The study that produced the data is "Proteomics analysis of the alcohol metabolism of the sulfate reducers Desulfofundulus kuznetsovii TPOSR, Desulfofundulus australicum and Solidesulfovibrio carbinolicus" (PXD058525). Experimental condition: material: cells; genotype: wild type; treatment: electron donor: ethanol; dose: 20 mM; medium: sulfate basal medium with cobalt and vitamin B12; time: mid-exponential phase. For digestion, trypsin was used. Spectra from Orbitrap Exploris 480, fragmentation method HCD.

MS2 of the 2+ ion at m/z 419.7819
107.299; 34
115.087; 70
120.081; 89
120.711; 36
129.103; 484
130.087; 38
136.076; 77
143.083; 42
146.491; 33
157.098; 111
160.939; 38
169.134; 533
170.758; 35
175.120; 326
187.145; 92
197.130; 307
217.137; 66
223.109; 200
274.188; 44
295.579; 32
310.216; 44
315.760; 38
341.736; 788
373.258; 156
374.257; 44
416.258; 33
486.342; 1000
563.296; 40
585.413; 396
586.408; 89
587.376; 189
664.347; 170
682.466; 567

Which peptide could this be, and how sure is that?
1. GVPVIVVR - high, 99%

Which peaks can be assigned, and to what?
y1 at 175.120, y2 at 274.188, y3 at 373.258, y4 at 486.342, y5 at 585.413, y6 at 682.466, y6(2+) at 341.736, b2 at 157.098, a2 at 129.103, internal VP-CO at 169.134, internal VP at 197.130, internal PVI at 310.216

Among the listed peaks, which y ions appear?
y1, y2, y3, y4, y5 and y6.

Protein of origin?
AAA domain-containing protein (C3Y92_09495, A0A4P6HJQ3, Solidesulfovibrio carbinolicus), residues 300 to 307.